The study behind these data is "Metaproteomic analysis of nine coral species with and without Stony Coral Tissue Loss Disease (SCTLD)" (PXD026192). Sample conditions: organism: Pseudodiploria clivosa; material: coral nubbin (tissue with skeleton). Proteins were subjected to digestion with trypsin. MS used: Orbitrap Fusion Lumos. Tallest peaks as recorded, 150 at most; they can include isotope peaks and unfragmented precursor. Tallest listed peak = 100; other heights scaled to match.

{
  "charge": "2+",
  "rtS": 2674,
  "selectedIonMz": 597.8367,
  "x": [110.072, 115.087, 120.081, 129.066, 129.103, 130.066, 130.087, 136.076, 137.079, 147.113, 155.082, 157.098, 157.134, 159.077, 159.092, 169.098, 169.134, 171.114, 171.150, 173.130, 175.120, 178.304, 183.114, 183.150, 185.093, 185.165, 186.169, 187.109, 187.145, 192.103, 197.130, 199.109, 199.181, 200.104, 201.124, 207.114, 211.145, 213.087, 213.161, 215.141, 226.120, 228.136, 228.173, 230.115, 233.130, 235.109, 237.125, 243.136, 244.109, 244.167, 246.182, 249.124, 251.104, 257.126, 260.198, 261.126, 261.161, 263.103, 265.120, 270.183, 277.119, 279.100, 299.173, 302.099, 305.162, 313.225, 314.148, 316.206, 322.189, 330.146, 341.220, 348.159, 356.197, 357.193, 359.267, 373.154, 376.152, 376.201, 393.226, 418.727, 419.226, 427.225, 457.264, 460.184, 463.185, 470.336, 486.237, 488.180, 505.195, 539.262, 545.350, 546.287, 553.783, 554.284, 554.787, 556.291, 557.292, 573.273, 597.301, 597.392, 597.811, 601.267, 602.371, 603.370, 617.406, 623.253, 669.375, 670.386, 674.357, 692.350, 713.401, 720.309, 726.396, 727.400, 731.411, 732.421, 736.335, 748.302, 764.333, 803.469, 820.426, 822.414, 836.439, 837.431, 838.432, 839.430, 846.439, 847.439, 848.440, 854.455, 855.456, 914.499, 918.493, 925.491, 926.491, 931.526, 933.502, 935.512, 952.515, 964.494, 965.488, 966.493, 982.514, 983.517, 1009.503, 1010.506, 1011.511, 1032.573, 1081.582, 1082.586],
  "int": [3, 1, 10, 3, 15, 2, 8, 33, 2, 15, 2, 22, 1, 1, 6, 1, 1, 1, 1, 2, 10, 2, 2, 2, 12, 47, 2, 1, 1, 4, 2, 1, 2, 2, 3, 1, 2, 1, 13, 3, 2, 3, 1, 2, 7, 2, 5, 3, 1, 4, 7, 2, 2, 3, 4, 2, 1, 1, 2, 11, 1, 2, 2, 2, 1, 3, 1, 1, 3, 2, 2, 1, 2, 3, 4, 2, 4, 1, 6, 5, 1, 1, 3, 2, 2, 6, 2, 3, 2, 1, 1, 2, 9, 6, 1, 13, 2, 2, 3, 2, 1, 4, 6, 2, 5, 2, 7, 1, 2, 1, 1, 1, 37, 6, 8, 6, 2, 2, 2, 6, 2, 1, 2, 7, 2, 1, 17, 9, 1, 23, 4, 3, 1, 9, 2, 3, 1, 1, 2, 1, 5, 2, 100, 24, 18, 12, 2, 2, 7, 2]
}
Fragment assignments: y9+ 982.514, a2+ 185.165, y6+ 726.396, imm(Y) 136.076, y9+ 13C 983.517, y7+ 854.455, internal VG 157.098, internal VG-CO 129.103, b2+ 213.161, y4+ 556.291, b3+ 270.183, imm(F) 120.081, y1+ 175.120, y8+ 925.491, y7-NH3+ 837.431, y10+ 1081.582, y5+ 669.375, y3+ 393.226, y6+ 13C 727.400, y9-NH3+ 965.488, y7+ 13C 855.456, internal GA 129.066, internal GAQ 257.126, a4+ 313.225, y2+ 322.189, internal VGA 228.136, b4+ 341.220, internal AQ 200.104, y8+ 13C 926.491, y7-NH3+ 13C 838.432, y9-NH3+ 13C 966.493, y10+ 13C 1082.586, internal YA 235.109, imm(Y) 13C 137.079, a2+ 13C 186.169, y4+ 13C 557.292, internal QGL 299.173, internal VGAQ 356.197, y7-NH3+ 13C2 839.430, internal GL 171.114, y3-NH3+ 376.201, internal GAQG 314.148, y2-NH3+ 305.162, internal YA-CO 207.114, y4-NH3+ 539.262
Putative peptide: LVGAQGLYAFR (0.99)
Modified residues: none; Molecular formula: C56H87N15O14; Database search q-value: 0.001; Precursor neutral mass: 1193.659 Da